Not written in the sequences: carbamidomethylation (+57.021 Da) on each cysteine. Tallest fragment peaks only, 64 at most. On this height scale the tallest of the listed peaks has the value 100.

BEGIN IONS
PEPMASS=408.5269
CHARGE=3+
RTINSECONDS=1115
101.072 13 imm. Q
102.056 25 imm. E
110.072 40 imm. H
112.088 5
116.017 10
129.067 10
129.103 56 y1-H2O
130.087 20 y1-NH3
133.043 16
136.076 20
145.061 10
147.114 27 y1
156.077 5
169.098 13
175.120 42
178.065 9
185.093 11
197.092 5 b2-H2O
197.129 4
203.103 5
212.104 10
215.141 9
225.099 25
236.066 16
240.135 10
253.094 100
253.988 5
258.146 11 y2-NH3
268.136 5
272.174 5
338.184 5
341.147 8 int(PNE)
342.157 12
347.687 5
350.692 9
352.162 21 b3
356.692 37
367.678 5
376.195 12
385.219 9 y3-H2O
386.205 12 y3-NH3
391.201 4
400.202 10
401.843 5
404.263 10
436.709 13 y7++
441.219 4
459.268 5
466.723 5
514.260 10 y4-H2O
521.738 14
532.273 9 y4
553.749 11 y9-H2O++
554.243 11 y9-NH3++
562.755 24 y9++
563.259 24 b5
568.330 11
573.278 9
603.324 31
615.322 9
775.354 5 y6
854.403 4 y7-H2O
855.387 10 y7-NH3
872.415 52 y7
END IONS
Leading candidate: VDHPNEEQQK
Confidence: 99%
Runners-up: none found
Mods: none
Elemental formula: C50H78N16O20
Precursor mass error: +0.8 ppm
Intensity explained: 43%
Neutral mass: 1222.559 Da

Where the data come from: Origin (species): Homo sapiens. The sample was digested using trypsin. For these spectra the fragmentation method was HCD.